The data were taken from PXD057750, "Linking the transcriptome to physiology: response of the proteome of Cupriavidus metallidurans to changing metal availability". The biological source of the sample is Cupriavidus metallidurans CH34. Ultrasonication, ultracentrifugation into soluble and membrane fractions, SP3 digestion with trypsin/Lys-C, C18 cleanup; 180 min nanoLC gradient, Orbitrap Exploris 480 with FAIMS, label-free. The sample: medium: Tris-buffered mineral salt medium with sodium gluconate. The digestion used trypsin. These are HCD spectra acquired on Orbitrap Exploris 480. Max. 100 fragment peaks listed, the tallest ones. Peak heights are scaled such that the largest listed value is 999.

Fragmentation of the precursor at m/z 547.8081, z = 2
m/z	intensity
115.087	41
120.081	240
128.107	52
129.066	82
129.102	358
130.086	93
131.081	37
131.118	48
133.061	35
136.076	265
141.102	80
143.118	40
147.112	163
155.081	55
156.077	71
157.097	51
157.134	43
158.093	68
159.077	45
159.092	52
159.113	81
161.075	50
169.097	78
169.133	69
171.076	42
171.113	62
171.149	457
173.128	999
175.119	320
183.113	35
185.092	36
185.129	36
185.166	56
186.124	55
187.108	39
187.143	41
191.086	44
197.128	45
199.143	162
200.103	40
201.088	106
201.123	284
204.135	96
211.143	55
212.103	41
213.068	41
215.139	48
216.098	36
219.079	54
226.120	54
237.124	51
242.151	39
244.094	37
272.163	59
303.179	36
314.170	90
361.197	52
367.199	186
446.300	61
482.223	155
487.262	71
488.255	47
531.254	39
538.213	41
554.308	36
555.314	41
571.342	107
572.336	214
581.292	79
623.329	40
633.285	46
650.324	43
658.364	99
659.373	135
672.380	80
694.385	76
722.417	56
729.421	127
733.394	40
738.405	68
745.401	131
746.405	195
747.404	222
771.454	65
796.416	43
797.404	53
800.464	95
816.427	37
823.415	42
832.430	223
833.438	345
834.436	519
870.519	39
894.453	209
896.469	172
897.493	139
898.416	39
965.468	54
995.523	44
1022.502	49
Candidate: VVSAYESLVK, 0.70; or something else, 0.30
Observed mass: 1093.602 Da
What each peak is: 147.112 = y1 | 446.300 = y4 | 738.405 = y6 | 896.469 = y8 | 995.523 = y9 | 199.143 = b2 | 129.102 = y1-H2O | 130.086 = y1-NH3 | 361.197 = y6-NH3^2 | 171.149 = a2 | 136.076 = Y immonium